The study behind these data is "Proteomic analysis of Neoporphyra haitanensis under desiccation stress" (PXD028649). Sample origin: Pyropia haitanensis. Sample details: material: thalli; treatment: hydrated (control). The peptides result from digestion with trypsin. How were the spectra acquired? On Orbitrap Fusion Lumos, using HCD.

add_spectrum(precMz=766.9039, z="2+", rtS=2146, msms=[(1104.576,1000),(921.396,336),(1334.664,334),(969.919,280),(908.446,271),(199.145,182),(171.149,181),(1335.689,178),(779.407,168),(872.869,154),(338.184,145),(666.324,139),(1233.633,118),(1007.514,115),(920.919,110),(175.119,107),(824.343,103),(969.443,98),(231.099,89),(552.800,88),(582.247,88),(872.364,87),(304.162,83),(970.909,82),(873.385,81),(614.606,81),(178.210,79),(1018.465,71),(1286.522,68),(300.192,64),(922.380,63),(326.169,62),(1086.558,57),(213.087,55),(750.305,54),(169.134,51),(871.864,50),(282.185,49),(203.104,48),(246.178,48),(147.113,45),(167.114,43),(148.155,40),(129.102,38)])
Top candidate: VVTEPVEIAQEYR (confidence 0.99)
Elemental formula: C68H109N17O23; Calculated mass: 1531.7882 Da; Precursor error: +3.3 ppm; Intensity explained: 55%; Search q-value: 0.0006; From protein: Uncharacterized protein (I4F81_003136, A0ACC3BSH4)
Assigned peaks: 171.149 (a2), 175.119 (y1), 199.145 (b2), 203.104 (int TE-CO), 213.087 (int TE-H2O), 231.099 (int TE), 282.185 (b3-H2O), 300.192 (b3), 338.184 (y2), 666.324 (y5), 779.407 (y6), 908.446 (y7), 1007.514 (y8), 1086.558 (y9-H2O), 1104.576 (y9), 1233.633 (y10), 1334.664 (y11)